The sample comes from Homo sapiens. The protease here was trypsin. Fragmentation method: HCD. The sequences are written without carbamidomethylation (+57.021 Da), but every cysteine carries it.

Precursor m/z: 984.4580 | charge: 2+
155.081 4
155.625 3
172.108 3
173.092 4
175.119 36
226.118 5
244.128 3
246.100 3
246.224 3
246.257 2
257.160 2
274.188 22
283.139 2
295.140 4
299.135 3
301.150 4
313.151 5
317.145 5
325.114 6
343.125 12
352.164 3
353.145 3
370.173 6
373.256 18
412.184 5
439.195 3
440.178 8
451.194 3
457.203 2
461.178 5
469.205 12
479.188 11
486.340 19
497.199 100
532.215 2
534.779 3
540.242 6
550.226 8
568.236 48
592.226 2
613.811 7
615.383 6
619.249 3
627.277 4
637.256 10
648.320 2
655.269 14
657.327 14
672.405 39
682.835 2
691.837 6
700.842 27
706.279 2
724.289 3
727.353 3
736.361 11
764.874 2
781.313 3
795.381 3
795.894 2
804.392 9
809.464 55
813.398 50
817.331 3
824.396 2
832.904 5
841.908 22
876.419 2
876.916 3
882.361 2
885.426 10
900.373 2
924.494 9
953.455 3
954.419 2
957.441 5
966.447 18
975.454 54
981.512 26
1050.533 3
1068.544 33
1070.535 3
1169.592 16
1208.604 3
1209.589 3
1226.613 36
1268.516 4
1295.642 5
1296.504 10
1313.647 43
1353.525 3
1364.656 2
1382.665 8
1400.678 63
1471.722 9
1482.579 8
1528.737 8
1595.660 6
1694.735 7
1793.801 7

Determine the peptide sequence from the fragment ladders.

Neutral precursor mass: 1966.901 Da, from m/z 984.4580 at charge 2+.

y series, read from the C-terminus, beginning at water plus a proton (19.018):
y1 175.119: +156.101 = R
y2 274.188: +99.069 = V
y3 373.256: +99.068 = V
y4 486.340: +113.084 = L/I
y5 615.383: +129.043 = E
y6 672.405: +57.022 = G
y7 809.464: +137.059 = H
y8 924.494: +115.030 = D
y9 981.512: +57.018 = G
y10 1068.544: +87.032 = S
y11 1169.592: +101.048 = T
y12 1226.613: +57.021 = G
y13 1313.647: +87.034 = S
y14 1400.678: +87.031 = S
y15 1471.722: +71.044 = A
y16 1528.737: +57.015 = G
MH+ - last y ion: 439.17 = a gap that this step does not resolve

b ions: N-terminus first, starting mass one proton (1.007):
b? 343.125: +342.118 = a gap that this step does not resolve
b? 440.178: +97.053 = P
b? 497.199: +57.021 = G
b? 568.236: +71.037 = A
b? 655.269: +87.033 = S
b? 900.373: +245.104 = a gap that this step does not resolve
b? 1296.504: +396.131 = a gap that this step does not resolve
b? 1353.525: +57.021 = G
b? 1482.579: +129.054 = E
b? 1595.660: +113.081 = L/I
b? 1694.735: +99.075 = V
b? 1793.801: +99.066 = V
Difference between MH+ less water and the last b ion: 156.10 = R

Combined: <342.118>PGASSGTSGDHGELVVR. These steps give only the mass of each gap. I and L are not distinguished.

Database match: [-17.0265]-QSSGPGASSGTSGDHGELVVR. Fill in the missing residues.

[-17.0265]-QSSG accounts for the 342.118 gap (calc. 342.118).
Peptide mass: 1966.898 Da (calculated).

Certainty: 99%
Fragment annotation: y1 (175.119), y2 (274.188), y3 (373.256), y4 (486.340), y5 (615.383), y6 (672.405), y7 (809.464), y8 (924.494), y9 (981.512), y10 (1068.544), y10(2+) (534.779), y11 (1169.592), y12 (1226.613), y12(2+) (613.811), y13 (1313.647), y13(2+) (657.327), y14 (1400.678), y14(2+) (700.842), y15 (1471.722), y15(2+) (736.361), y16 (1528.737), y16(2+) (764.874), y17(2+) (813.398), y18(2+) (841.908), y19(2+) (885.426), b4 (343.125), b5 (440.178), b6 (497.199), b7 (568.236), b8 (655.269), b11 (900.373), b15 (1296.504), b16 (1353.525), b17 (1482.579), b18 (1595.660), b19 (1694.735), b20 (1793.801), y2-NH3 (257.160), y10-H2O (1050.533), y12-H2O (1208.604), y12-NH3 (1209.589), y13-H2O (1295.642), y13-H2O(2+) (648.320), y14-H2O (1382.665), y14-H2O(2+) (691.837), y15-H2O(2+) (727.353), y17-H2O(2+) (804.392), y18-H2O(2+) (832.904), y19-H2O(2+) (876.419), y19-NH3(2+) (876.916), b4-H2O (325.114), b6-H2O (479.188), b7-H2O (550.226), b8-H2O (637.256), b9-H2O (724.289), b10-H2O (781.313), b11-H2O (882.361), a5 (412.184), a6 (469.205), a7 (540.242), a8 (627.277), a15 (1268.516), p-H2O(2+) (975.454), int(GP) (155.081), int(PGA) (226.118), int(GPGA) (283.139), int(SGPG) (299.135), int(PGAS) (313.151), int(PGASSG) (457.203)